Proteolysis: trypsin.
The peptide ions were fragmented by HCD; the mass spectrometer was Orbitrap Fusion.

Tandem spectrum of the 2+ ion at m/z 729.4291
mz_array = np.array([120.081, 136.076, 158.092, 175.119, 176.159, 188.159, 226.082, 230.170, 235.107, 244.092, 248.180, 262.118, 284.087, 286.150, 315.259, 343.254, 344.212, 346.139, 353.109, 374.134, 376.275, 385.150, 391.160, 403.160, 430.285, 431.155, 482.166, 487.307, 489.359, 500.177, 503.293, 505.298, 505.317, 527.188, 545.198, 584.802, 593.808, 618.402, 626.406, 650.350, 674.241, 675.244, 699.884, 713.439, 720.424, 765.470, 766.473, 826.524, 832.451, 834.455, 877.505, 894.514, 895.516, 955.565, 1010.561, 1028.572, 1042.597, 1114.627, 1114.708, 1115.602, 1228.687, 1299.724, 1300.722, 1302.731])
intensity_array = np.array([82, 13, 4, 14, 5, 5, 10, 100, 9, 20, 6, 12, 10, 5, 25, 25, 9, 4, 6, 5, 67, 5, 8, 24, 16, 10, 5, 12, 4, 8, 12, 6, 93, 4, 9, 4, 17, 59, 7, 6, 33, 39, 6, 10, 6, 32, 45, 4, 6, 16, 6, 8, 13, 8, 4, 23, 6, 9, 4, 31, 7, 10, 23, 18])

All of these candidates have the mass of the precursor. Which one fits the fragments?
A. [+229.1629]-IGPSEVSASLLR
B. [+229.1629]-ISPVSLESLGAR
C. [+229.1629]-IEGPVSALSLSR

B fits best. b and y ions matched: 3 for A, 12 for B and 3 for C.

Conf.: 99%
Annotation:
ion	m/z
y1-NH3	158.092
y1	175.119
cleaved tag	230.170
y3-NH3	286.150
a1	315.259
b1	343.254
b2	430.285
y5	503.293
b4	626.406
b5	713.439
precursor-H2O++	720.424
b6	826.524
y8	832.451
b7	955.565
y10-H2O	1010.561
y10	1028.572
b8	1042.597
y11	1115.602